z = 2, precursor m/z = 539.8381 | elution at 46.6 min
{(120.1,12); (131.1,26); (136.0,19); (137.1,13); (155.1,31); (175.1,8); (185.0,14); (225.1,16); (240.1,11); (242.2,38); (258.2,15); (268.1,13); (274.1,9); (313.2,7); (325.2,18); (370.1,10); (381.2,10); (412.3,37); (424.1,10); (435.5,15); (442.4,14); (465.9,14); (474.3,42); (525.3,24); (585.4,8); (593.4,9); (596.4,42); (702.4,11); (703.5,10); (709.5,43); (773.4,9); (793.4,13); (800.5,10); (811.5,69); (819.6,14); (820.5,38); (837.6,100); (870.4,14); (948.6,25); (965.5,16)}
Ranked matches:
- IQQLAISGLK[Label:13C(6)15N(2)] (0.99)
Chemical formula: C42[13C]6H87N11[15N]2O14
Calculated monoisotopic mass: 1077.6637 Da
Precursor mass error: -1.9 ppm
Observed mass: 1077.662 Da
Peaks accounted for: 155.1: y1; 225.1: b2-NH3; 242.2: b2; 268.1: y2; 325.2: y3; 370.1: b3; 412.3: y4; 474.3: y9-H2O^2; 525.3: y5; 596.4: y6; 709.5: y7; 793.4: b8-H2O; 811.5: b8; 819.6: y8-H2O; 820.5: y8-NH3; 837.6: y8; 948.6: y9-NH3; 965.5: y9

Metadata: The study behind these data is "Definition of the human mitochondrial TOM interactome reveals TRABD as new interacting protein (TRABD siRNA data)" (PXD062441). Species: Homo sapiens. Experimental condition: strain: HEK293 Flp-In T-REx; material: whole cell lysate; medium: SILAC DMEM high glucose with 10% dialyzed FBS; time: 72 h after siRNA transfection; silac mix: TRABD siRNA versus non-targeting siRNA. Enzymatic digestion was performed using trypsin. MS/MS on Orbitrap Ascend, fragmentation by HCD. Low-resolution MS/MS; allow 0.5 m/z on fragment masses.